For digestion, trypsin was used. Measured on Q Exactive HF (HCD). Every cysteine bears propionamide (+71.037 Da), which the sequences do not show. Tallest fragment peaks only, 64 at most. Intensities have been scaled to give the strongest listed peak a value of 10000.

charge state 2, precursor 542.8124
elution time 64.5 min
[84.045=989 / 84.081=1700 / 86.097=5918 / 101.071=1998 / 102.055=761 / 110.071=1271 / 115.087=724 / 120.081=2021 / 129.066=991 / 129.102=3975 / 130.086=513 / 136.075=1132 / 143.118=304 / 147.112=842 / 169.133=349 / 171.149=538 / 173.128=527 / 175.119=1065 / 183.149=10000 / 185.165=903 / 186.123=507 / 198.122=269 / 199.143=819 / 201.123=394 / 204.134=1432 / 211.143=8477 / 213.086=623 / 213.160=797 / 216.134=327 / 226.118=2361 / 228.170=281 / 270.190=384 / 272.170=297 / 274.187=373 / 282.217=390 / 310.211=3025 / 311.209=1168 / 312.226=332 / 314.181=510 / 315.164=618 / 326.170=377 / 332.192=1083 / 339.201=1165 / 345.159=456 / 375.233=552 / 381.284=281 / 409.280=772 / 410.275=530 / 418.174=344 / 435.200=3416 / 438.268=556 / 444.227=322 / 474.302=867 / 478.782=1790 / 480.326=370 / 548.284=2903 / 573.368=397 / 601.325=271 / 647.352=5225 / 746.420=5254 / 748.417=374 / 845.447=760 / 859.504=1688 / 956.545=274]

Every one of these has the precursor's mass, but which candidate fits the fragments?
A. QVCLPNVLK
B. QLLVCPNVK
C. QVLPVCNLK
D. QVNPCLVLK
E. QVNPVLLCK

C, QVLPVCNLK. The matched b and y ions number 3 for A, 3 for B, 5 for C, 3 for D and 3 for E.

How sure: probable
Ion assignments:
147.112	y1+
548.284	y4+
647.352	y5+
478.782	y8++
438.268	b4+
129.102	y1-H2O+
130.086	y1-NH3+
101.071	a1+
410.275	a4+
310.211	VLP internal
409.280	VLPV internal
84.045	imm(Q-NH3)
84.081	imm(K-NH3)
86.097	imm(L/I)